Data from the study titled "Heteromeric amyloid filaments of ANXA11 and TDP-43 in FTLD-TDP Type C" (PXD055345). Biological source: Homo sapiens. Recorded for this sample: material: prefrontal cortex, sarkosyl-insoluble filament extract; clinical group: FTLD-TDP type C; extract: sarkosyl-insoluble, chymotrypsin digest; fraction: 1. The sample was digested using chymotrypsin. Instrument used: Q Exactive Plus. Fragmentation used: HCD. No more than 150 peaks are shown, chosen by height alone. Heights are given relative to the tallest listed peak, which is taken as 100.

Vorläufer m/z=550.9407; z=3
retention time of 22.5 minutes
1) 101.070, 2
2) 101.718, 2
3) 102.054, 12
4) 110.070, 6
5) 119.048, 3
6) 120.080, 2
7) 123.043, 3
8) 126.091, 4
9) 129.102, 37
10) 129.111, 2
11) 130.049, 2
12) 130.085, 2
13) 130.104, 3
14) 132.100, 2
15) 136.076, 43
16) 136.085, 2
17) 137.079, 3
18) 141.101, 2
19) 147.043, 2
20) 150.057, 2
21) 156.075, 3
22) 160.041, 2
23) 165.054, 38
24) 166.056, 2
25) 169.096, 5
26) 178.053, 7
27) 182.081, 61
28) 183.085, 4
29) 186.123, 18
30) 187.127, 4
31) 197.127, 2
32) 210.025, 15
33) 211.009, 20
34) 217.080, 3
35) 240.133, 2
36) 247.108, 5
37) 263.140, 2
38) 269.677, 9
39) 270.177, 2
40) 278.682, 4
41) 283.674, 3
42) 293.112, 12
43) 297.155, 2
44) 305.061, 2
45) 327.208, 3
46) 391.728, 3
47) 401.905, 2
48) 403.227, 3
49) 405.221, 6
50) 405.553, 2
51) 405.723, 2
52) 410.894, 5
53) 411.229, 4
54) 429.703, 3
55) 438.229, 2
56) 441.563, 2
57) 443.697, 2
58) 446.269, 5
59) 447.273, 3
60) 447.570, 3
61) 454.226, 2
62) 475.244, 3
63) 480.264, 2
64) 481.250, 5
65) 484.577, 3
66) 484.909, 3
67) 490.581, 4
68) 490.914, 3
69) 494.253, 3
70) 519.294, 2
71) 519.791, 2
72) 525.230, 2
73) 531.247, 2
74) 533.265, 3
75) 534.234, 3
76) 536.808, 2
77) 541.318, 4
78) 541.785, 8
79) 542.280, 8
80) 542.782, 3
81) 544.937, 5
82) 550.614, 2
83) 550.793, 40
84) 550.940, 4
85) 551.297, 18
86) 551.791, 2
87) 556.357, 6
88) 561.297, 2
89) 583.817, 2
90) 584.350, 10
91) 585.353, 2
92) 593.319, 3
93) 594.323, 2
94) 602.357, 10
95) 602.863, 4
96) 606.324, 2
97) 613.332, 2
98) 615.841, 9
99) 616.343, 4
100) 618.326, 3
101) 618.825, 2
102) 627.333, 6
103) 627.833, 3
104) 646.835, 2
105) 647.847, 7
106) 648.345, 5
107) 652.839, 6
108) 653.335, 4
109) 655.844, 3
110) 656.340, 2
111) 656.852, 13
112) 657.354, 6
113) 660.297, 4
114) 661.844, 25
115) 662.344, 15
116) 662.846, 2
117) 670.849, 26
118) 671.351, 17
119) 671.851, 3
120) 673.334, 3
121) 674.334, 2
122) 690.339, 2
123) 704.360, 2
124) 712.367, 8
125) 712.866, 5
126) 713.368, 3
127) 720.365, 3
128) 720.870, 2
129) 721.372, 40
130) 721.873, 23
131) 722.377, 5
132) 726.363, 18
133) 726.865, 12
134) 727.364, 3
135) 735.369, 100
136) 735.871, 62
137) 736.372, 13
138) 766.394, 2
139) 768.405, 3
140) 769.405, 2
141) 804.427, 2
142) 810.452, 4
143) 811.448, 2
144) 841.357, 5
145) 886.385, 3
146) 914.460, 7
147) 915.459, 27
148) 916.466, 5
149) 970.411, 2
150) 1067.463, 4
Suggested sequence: EKRGIPEARESSEY
Probability correct: 98%
Competing matches: none close
Mods: none; Chemical formula: C69H111N21O26; Theoretical neutral mass: 1649.8009 Da; Taxon: Homo sapiens; Observed mass: 1649.800 Da; Stretches of unproven order: E1-I5, A8-R9
Fragment ions: 182.08 y1 | 970.41 y8 | 1067.46 y9 | 534.23 y9^2+ | 584.35 b5 | 810.45 b7 | 519.29 b9^2+ | 583.82 b10^2+ | 627.33 b11^2+ | 670.85 b12^2+ | 735.37 b13^2+ | 293.11 y2-H2O | 525.23 y9-H2O^2+ | 240.13 b2-H2O | 283.67 b5-H2O^2+ | 618.33 b11-H2O^2+ | 661.84 b12-H2O^2+ | 726.36 b13-H2O^2+ | 102.05 a1 | 556.36 a5 | 544.94 precursor-H2O^3+ | 550.94 precursor^3+ | 217.08 ES internal | 136.08 immonium Y | 137.08 immonium Y isotope | 183.09 y1 isotope | 519.79 b9^2+ isotope | 585.35 b5 isotope | 618.83 b11-H2O^2+ isotope | 627.83 b11^2+ isotope | 662.34 b12-H2O^2+ isotope | 662.85 b12-H2O^2+ 2nd isotope | 671.35 b12^2+ isotope | 671.85 b12^2+ 2nd isotope | 726.87 b13-H2O^2+ isotope | 727.36 b13-H2O^2+ 2nd isotope | 735.87 b13^2+ isotope | 736.37 b13^2+ 2nd isotope